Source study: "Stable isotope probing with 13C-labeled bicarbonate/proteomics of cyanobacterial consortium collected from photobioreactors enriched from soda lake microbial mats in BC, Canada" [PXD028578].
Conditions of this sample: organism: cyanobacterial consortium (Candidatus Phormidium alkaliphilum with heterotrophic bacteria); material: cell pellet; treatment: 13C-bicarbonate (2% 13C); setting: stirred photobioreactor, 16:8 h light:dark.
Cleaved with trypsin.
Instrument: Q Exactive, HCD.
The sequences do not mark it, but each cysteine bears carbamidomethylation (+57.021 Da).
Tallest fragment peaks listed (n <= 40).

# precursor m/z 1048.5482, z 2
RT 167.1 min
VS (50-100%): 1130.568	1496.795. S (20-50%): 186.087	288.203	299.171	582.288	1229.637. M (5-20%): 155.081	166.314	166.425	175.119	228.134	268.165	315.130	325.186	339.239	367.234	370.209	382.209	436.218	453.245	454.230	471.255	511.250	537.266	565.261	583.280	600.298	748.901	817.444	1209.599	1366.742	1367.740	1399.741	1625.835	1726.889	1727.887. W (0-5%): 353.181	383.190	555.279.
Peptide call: ANLATEPGIVPTDLTEADLR
Estimated confidence: 98%
Runners-up: n/a
Modified residues: none; Formula: C90H150N24O33; Mass error: +1.0 ppm; Intensity explained: 78%; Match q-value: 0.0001; Order not fixed by the main ion series: A1-N2, G8-I9, P11-D13, L14-D18
What each peak is:
155.081 PG internal
175.119 y(1)
186.087 b(2)
228.134 NL internal
268.165 PGI internal
288.203 y(2)
299.171 b(3)
353.181 b(4)-NH3
367.234 PGIV internal
370.209 b(4)
453.245 b(5)-H2O
454.230 b(5)-NH3
471.255 b(5)
582.288 b(6)-H2O
600.298 b(6)
748.901 y(14)^2
817.444 y(7)
1130.568 y(10)
1229.637 y(11)
1399.741 y(13)
1496.795 y(14)
1625.835 y(15)
1726.889 y(16)
1727.887 y(16)+i